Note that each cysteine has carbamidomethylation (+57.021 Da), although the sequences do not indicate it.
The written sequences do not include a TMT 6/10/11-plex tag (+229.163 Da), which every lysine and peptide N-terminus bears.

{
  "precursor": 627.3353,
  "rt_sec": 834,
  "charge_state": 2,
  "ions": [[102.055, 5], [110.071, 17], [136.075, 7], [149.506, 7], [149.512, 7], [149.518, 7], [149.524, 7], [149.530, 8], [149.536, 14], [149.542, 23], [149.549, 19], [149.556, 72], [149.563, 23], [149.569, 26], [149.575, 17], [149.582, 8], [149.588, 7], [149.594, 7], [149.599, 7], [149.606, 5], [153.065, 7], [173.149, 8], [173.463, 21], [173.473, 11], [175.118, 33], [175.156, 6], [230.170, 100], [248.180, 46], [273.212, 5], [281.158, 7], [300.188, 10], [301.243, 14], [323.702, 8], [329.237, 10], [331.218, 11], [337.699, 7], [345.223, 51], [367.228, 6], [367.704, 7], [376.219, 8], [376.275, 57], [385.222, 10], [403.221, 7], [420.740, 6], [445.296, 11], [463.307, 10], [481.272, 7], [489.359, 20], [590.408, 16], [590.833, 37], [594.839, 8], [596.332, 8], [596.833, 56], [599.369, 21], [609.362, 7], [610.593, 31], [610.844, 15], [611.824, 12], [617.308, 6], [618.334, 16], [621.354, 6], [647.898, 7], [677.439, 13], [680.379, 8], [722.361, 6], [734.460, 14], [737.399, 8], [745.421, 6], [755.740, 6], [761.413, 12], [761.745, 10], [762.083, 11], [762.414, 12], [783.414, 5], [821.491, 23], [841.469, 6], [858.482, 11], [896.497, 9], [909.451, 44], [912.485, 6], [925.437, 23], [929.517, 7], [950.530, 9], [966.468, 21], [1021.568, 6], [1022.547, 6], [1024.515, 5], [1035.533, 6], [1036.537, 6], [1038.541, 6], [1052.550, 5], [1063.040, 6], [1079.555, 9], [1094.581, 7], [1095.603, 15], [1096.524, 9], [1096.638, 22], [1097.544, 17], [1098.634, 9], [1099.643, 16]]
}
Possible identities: {"VSTYGGDGIR": "firm"}
Elemental formula: C51[13C]4H89N14[15N]O18 | Theoretical neutral mass: 1252.6615 Da | Explained intensity: 24% | Bonds covered: 6 of 9 | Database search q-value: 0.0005 | Protein: Methyltransferase domain-containing protein (CTHT_0029250, G0S837) | Organism: Chaetomium thermophilum | Observed mass: 1252.656 Da | Stretches of unproven order: S2-Y4, G6-D7
Matched peaks:
136.075 → imm Y
175.118 → y1
230.170 → whole tag
301.243 → a1
329.237 → b1
345.223 → y3
618.334 → precursor-H2O^2
680.379 → b4
737.399 → b5
909.451 → b7
925.437 → y9
966.468 → b8
1079.555 → b9

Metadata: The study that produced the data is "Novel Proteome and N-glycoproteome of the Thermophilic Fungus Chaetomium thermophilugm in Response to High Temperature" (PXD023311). The analysed material came from Thermochaetoides thermophila. Sample details: strain: CGMCC 3.17990; material: mycelium; medium: CCM medium; time: 3 days growth; temperature: 30, 50 and 55 °C mixed in one TMT set; fraction: 18. Protein digestion was performed with trypsin. Tandem mass spectra were obtained on Q Exactive Plus by means of HCD fragmentation.